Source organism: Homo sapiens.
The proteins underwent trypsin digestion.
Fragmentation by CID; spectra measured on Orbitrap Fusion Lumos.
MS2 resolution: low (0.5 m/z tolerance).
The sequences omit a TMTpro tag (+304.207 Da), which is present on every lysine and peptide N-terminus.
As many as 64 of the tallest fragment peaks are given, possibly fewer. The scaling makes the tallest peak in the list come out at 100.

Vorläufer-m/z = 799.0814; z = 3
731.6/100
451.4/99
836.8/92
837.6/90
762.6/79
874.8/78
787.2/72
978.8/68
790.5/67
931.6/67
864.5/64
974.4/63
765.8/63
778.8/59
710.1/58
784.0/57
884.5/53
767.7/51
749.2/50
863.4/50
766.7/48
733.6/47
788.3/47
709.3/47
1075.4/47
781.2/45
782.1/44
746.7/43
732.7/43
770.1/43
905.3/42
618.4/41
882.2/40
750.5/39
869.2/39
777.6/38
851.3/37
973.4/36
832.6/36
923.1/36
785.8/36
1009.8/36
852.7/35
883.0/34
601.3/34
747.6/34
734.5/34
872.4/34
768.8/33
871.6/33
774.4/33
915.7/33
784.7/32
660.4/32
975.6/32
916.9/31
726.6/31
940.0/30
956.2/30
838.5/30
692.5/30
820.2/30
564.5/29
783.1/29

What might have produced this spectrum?
DVVLPTYDITHSMLEAMR - 99%

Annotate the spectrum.
  731.6 b4
  974.4 y8
  1075.4 y9
  732.7 b4 13C
  618.4 b3
  750.5 y6
  975.6 y8 13C
  820.2 y7-NH3

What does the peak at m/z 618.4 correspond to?
The ion at m/z 618.4 is b3, corresponding to the first 3 residues (DVV), charge 1+.

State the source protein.
Protein O-glucosyltransferase 3 (POGLUT3, Q7Z4H8), residues 270 to 287.